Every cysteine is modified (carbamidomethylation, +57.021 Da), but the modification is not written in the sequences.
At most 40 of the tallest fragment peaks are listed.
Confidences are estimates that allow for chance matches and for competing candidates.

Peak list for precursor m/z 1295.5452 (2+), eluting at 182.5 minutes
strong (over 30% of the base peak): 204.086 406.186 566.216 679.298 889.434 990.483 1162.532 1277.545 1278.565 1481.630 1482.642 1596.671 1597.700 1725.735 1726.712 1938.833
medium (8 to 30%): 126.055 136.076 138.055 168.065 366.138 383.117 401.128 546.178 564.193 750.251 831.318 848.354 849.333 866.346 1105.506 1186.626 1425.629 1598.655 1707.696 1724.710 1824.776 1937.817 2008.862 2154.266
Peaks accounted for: y3 +ACR at 406.19; y4 +C at 566.22; y5 +I at 679.30; y7 +PL at 889.43; y8 +T at 990.48; y9 +D at 1105.51; y10 +G at 1162.53; y11 +N(+0.98) at 1277.55; y13 +GF at 1481.63; y14 +D at 1596.67; y15 +Q at 1724.71; y17 +NV at 1937.82; y18 +A at 2008.86; b8 at 866.35; y15-NH3 at 1707.70; b4-H2O at 401.13; b5-H2O at 564.19; b7-NH3 at 750.25; b8-H2O at 848.35; b8-NH3 at 849.33; Imm-Y at 136.08; y13 isotope at 1482.64
Suggested sequence: EDSSYANVQDGFN(+0.98)GDTPLICACR
Chance of being right: 99%
Modified residues: deamidation on N13
Chemical formula: C106H160N30O42S2
Precursor mass error: +0.4 ppm
Explained intensity: 63%
Bonds covered: 13 of 22
Protein match: Ankyrin repeat domain-containing protein 22 (ANKRD22, Q5VYY1)
Location: 27-49
Taxon: Homo sapiens
Order not fixed by the main ion series: E1-Y5, N7-V8, G11-F12, P17-L18, A21-R23

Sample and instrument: Source organism: Homo sapiens. Sample details: fraction: 10. Enzyme: trypsin. Fragmentation was done with HCD.